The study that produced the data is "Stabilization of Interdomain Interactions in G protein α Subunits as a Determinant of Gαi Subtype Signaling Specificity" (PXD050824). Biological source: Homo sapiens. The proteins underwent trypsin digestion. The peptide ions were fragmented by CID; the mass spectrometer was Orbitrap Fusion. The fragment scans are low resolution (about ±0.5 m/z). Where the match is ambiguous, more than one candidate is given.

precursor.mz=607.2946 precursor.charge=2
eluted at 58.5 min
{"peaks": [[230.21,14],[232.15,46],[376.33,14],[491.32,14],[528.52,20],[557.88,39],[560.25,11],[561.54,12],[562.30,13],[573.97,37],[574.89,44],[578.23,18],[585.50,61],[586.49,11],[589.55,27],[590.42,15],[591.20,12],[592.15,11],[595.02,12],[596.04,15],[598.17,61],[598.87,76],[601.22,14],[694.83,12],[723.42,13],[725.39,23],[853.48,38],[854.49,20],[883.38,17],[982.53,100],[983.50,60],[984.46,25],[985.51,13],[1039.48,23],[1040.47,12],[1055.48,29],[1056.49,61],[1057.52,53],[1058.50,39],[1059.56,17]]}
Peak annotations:
- 232.15: y2
- 723.42: y6
- 883.38: y7
- 491.32: b2
- 578.23: b3
- 725.39: b4
- 853.48: b5
- 982.53: b6
- 1039.48: b7
- 560.25: b3-H2O
- 598.17: precursor-H2O^2
- 854.49: b5 M+1
- 983.50: b6 M+1
- 1040.47: b7 M+1
Peptide candidates: {"(+229.16)-TC(+57.02)SFQEGR": "almost certain, 99%"}
Mods: a TMT 6/10/11-plex tag on the N-terminus and carbamidomethylation on C2
Share of listed intensity explained: 40%
Observed mass: 1212.575 Da